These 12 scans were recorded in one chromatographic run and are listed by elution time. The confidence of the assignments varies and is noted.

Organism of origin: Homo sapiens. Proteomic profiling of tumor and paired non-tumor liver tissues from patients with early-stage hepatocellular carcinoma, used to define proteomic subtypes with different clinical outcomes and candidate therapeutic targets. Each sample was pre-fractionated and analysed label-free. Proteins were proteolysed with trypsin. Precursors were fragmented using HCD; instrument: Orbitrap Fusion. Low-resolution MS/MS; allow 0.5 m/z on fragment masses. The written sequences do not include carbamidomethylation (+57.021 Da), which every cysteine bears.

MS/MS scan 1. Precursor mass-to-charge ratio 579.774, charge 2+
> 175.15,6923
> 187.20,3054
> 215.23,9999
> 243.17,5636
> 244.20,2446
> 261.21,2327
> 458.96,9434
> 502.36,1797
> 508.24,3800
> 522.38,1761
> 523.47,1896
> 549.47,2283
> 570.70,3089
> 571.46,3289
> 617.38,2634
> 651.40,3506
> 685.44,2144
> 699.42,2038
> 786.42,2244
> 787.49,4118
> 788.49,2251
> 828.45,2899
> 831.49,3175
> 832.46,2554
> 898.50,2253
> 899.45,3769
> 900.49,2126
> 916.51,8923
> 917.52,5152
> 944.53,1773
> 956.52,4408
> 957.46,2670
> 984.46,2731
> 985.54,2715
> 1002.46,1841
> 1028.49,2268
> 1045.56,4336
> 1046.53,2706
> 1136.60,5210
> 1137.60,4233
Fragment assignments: 175.15 y1 +R, 522.38 y4 +YAL, 651.40 y5 +E, 916.51 y7 +QD(+21.98), 458.96 y7++, 1045.56 y8 +E, 523.47 y8++, 243.17 b2 +LE, 508.24 b4 +QD(+21.98), 984.46 b8, 898.50 y7-H2O, 1028.49 y8-NH3, 215.23 a2, 570.70 parent-H2O++, 917.52 y7 isotope, 1046.53 y8 isotope
Possible sequences: {"LEQDEYALR with a sodium ion in place of a proton (+21.982 Da) (unlocalised)": 0.90}
Taxon: Homo sapiens

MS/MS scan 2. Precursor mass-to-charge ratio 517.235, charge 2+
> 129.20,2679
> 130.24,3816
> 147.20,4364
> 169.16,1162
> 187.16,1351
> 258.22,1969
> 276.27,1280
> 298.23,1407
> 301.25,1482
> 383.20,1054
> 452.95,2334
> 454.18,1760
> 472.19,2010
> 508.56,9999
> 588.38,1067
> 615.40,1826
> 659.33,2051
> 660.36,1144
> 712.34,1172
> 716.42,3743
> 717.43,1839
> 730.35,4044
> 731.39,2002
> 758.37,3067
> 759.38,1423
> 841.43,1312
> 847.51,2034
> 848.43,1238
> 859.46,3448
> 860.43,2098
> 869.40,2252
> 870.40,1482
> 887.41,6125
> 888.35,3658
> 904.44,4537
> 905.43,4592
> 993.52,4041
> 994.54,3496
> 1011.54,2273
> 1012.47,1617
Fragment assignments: none
Possible sequences: no peptide assigned

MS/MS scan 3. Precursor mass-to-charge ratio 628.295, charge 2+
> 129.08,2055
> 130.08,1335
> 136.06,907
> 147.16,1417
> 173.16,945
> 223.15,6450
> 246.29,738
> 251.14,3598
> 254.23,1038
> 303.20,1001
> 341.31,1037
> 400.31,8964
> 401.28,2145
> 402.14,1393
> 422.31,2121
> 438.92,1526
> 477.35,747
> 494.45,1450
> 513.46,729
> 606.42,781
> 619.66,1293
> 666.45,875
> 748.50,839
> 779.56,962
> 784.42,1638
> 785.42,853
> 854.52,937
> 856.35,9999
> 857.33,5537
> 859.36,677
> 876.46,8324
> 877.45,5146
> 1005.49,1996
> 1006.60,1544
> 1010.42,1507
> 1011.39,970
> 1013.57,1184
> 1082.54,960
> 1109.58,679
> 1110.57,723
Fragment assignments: 147.16 y1 +K, 246.29 y2 +V, 303.20 y3 +G, 400.31 y4 +P, 666.45 y6 +E(+21.98)D, 779.56 y7 +L, 876.46 y8 +P, 438.92 y8++, 1005.49 y9 +E, 251.14 b2 +SY, 477.35 b4 +EP, 856.35 b7 +LE(+21.98)D, 1010.42 b9 +PG, 1109.58 b10 +V, 129.08 y1-H2O, 859.36 y8-NH3, 494.45 y9-H2O++, 223.15 a2, 136.06 imm(Y), 401.28 y4 isotope, 857.33 b7 isotope, 877.45 y8 isotope, 1006.60 y9 isotope, 1011.39 b9 isotope
Possible sequences: {"SYEPLEDPGVK with a sodium ion in place of a proton (+21.982 Da); the site is not settled": 0.90}
Taxon: Homo sapiens

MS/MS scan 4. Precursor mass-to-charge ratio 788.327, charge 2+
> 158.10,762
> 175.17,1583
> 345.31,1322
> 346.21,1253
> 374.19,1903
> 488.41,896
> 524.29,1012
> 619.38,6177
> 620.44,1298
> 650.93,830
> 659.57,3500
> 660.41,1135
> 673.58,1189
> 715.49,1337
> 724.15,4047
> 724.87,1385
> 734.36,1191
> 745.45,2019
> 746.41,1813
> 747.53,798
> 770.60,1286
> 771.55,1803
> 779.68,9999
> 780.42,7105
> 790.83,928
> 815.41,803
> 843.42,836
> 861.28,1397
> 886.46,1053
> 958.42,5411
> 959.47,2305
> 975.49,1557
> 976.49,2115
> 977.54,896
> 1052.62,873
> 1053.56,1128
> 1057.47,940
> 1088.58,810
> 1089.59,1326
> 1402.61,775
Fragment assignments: none
Possible sequences: unidentified

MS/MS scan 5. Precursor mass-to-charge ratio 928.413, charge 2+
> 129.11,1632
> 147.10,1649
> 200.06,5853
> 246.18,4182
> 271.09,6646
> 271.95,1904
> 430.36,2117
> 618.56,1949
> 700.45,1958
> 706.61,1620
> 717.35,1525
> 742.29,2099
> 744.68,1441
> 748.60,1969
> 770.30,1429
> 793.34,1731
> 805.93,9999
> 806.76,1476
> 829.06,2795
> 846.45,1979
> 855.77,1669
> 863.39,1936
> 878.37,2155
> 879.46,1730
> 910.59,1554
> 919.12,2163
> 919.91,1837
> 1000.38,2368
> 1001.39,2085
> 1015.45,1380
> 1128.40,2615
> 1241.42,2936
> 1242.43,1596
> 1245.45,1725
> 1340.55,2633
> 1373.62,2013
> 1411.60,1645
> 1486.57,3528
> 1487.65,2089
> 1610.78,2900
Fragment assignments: 147.10 y1 +K, 246.18 y2 +V, 1373.62 y11, 1486.57 y12 +L, 793.34 y13++ +V, 829.06 y14++ +A, 200.06 b2 +AQ, 271.09 b3 +A, 878.37 b8, 1015.45 b9 +H, 805.93 b14++, 129.11 y1-H2O, 1487.65 y12 isotope
Possible sequences: {"AQAVLEEDHYGMEDVK, carrying a sodium ion in place of a proton (+21.982 Da) at an undetermined site": 0.90}
Taxon: Homo sapiens

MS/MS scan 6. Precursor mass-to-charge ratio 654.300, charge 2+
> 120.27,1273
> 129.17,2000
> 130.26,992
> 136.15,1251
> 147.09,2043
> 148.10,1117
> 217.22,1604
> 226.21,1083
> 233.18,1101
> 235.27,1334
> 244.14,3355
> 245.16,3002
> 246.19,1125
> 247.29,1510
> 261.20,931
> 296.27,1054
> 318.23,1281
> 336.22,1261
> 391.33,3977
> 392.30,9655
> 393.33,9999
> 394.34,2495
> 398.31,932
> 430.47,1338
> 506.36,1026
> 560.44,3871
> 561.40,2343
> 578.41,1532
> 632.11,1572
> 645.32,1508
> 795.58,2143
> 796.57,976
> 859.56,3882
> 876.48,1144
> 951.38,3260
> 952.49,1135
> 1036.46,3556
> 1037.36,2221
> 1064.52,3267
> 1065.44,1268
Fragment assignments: 147.09 y1 +K, 1064.52 y9, 951.38 b9, 129.17 y1-H2O, 226.21 y2-H2O, 244.14 y2 or b3, 645.32 parent-H2O++, 952.49 b9 isotope, 1065.44 y9 isotope
Possible sequences: {"GEGPEVDMNLPK plus a sodium ion in place of a proton (+21.982 Da), site not determined": 0.40}

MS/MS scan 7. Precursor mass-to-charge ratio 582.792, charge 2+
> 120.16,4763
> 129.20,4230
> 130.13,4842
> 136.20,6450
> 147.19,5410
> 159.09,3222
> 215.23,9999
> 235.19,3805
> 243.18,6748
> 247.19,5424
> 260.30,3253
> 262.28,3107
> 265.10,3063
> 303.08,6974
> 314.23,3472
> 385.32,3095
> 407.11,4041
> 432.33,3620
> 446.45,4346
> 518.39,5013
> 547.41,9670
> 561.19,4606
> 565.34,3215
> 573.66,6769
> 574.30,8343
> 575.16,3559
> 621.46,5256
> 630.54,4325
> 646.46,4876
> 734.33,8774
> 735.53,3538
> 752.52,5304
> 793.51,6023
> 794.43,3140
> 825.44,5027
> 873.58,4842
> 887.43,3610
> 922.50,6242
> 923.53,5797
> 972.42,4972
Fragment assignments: 147.19 y1 +K, 260.30 y2 +I, 446.45 y4 +EG, 825.44 y7 +D(+21.98)IE, 518.39 y9++ +PI, 129.20 y1-H2O, 573.66 parent-H2O++
Possible sequences: {"EPIDIEEGIK + a sodium ion in place of a proton (+21.982 Da) (site open)": 0.90}
Taxon: Homo sapiens

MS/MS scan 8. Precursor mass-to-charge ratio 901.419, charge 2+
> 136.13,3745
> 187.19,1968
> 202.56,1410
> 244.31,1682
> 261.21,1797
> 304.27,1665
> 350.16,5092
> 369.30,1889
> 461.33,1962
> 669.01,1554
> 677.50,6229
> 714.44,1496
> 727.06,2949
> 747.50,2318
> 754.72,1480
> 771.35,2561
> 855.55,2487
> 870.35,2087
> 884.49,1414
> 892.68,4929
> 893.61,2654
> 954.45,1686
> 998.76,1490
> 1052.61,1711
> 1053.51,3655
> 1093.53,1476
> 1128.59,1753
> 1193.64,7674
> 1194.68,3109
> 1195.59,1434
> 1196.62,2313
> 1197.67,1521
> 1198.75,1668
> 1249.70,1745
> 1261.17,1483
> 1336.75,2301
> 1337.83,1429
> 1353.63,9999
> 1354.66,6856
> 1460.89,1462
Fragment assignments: 261.21 y2 +NK, 771.35 y6, 870.35 y7 +V, 1353.63 y11, 677.50 y11++, 727.06 y12++ +V, 187.19 b2 +EG, 350.16 b3 +Y, 1128.59 y9 or b10, 892.68 parent-H2O++, 136.13 imm(Y), 1354.66 y11 isotope
Possible sequences: {"EGYVPQEEVPVYENK with a sodium ion in place of a proton (+21.982 Da) (unlocalised)": 0.90}
Taxon: Homo sapiens

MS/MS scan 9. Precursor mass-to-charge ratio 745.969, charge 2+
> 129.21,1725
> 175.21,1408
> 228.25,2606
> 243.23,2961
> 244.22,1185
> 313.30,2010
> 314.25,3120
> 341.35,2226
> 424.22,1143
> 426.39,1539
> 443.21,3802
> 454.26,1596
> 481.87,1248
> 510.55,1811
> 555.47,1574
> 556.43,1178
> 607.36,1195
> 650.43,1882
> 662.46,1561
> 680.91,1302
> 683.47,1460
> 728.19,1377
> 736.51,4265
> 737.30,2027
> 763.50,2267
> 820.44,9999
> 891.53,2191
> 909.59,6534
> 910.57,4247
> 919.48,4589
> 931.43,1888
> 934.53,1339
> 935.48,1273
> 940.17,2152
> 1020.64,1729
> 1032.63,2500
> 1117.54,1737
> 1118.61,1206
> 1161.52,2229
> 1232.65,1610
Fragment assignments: 555.47 y5, 683.47 y6 +K, 909.59 y8 +PE, 228.25 b3 +LGG, 454.26 b5 +LL, 129.21 y1-H2O, 243.23 y2-NH3, 891.53 y8-H2O, 1020.64 y9-NH3, 510.55 y9-H2O++, 662.46 b7-NH3, 919.48 b9-NH3, 313.30 a4, 426.39 a5, 341.35 b4 or y3-H2O, 736.51 parent-H2O++, 910.57 y8 isotope
Possible sequences: {"LGGLLQPEKPVVLK": 0.90}
Monoisotopic mass: 1489.9232 Da
Explained intensity: 48%
Taxon: Homo sapiens

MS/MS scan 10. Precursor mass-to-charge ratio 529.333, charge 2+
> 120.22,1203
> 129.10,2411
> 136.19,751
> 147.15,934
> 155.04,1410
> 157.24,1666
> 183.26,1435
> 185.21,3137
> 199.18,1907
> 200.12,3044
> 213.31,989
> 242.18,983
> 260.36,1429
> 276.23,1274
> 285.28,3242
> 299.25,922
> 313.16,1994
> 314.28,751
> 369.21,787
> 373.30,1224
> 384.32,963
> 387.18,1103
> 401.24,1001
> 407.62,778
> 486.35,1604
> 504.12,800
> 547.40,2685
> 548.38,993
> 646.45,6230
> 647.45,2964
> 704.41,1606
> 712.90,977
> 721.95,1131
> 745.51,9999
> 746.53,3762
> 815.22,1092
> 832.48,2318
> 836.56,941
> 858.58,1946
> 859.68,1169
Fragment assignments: 147.15 y1 +K, 260.36 y2 +I, 373.30 y3 +L, 547.40 y5 +SS, 646.45 y6 +V, 745.51 y7 +V, 858.58 y8 +I, 129.10 b2 +AG, 200.12 b3 +A, 313.16 b4 +I, 242.18 y2-H2O, 285.28 a4, 384.32 a5, 548.38 y5 isotope, 647.45 y6 isotope, 746.53 y7 isotope, 859.68 y8 isotope
Possible sequences: {"AGAIVVSSLIK": 0.99}
Monoisotopic mass: 1056.6543 Da
Explained intensity: 61%
Taxon: Homo sapiens

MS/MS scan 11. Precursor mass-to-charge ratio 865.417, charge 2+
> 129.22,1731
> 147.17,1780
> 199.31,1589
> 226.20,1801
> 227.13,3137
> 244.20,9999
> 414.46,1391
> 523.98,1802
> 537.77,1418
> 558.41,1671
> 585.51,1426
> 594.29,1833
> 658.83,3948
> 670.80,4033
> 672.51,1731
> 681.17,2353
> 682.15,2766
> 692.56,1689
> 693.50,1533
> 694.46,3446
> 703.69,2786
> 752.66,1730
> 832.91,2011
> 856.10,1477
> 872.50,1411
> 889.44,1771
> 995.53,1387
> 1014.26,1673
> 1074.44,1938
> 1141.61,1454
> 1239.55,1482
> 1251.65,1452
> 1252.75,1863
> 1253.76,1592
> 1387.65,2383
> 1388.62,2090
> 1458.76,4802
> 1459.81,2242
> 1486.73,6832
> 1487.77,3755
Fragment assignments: none
Possible sequences: no reliable match

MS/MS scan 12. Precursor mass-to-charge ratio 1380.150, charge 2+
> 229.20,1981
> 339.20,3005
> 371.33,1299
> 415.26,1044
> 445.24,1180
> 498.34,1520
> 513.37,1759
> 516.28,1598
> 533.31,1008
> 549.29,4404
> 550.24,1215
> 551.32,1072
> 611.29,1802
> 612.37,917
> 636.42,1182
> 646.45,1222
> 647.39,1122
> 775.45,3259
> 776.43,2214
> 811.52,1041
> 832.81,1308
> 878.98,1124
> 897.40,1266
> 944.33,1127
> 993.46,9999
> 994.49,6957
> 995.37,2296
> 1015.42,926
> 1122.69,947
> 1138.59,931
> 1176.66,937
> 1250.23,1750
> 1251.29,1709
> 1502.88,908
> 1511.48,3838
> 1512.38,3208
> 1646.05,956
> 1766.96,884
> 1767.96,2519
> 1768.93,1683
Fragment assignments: 339.20 y2 +CC, 549.29 y4 +PL, 636.42 y5 +S, 993.46 y8 +PPY, 1767.96 y16, 229.20 b2 +NN, 415.26 b3 +W, 516.28 b4 +T, 1766.96 b16, 498.34 b4-H2O, 611.29 b5-H2O, 811.52 b7-H2O, 1122.69 y9 or y20++, 550.24 y4 isotope, 994.49 y8 isotope, 1768.93 y16 isotope
Possible sequences: {"NNWTLLSYPGAGHLIEPPYSPLCC": 0.90}
Monoisotopic mass: 2758.2883 Da
Explained intensity: 53%
Taxon: Homo sapiens